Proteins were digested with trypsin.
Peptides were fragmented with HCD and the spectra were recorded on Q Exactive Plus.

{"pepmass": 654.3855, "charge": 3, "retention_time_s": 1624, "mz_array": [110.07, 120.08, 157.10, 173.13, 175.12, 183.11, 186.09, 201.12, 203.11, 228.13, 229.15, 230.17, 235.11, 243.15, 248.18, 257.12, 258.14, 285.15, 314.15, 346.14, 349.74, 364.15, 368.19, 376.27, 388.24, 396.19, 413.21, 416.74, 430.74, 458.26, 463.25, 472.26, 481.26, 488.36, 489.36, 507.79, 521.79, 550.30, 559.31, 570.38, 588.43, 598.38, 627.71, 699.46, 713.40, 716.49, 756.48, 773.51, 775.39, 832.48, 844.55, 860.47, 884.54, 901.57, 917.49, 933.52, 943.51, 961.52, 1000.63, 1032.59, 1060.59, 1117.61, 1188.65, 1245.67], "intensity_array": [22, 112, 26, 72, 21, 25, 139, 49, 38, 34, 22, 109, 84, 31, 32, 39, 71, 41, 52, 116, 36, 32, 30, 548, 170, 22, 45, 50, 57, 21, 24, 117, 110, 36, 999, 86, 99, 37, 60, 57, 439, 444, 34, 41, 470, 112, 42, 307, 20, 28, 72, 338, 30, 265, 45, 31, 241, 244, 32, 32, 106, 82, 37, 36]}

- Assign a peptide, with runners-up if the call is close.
  (+229.16)-GTPLN(+0.98)FTVGAGQVIK(+229.16), 99%

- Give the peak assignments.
  120.08	F immonium
157.10	int(VG)
173.13	int(TV-CO)
183.11	int(TV-H2O)
186.09	int(GQ)
201.12	int(TV)
228.13	int(QV)
230.17	whole tag
257.12	int(AGQ)
258.14	int(TVG)
285.15	int(GQV)
314.15	int(GAGQ)
346.14	int(N(+0.98)FT-H2O)
364.15	int(N(+0.98)FT)
376.27	y1
388.24	b2
489.36	y2
570.38	a4
588.43	y3
598.38	b4
699.46	y4-NH3
713.40	b5
716.49	y4
756.48	y5-NH3
773.51	y5
832.48	a6
844.55	y6
860.47	b6
884.54	y7-NH3
901.57	y7
933.52	a7
943.51	b7-H2O
961.52	b7
1000.63	y8
1032.59	a8
1060.59	b8
1117.61	b9
1188.65	b10
1245.67	b11

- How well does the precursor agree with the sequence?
  The theoretical m/z is 654.3872, which gives an error of -2.7 ppm.

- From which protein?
  peptidylprolyl isomerase (CTHT_0068320, G0SH14, Chaetomium thermophilum), residues 50 to 64.

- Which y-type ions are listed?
  y1, y2, y3, y4, y5, y6, y7 and y8.